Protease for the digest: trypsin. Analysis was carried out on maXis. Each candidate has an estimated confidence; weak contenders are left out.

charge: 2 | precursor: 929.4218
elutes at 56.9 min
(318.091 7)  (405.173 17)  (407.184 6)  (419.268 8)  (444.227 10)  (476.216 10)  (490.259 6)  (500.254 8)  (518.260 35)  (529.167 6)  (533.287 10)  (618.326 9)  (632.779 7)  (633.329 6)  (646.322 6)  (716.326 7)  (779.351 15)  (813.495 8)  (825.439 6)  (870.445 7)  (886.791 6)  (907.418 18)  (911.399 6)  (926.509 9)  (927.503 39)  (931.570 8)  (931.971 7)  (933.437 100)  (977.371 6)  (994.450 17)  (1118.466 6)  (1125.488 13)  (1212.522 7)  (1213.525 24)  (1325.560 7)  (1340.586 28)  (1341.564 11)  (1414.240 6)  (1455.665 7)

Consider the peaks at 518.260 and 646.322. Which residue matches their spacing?
The interval measures 128.062 and matches glutamine (Q), residue mass 128.059.

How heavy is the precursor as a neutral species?
Neutral mass: 1856.829 Da; formula: (m/z − 1.00728) × 2.

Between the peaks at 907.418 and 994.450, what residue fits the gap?
Subtraction gives 87.032, which matches the residue mass of serine (S) (87.032).

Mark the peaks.
518.260 b5 | 1340.586 y12 | 907.418 y8 | 405.173 b4 | 994.450 y9 | 779.351 y7 | 1125.488 y10 | 533.287 y5 | 618.326 a6 | 500.254 b5-18 | 716.326 b7-17 | 1212.522 y11 | 1325.560 b12 | 646.322 b6

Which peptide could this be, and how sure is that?
* AGEFLQSMSQDMDSIAK, probability 99%

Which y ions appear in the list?
y5, y7, y8, y9, y10, y11 and y12.

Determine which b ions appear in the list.
b4, b5, b6 and b12.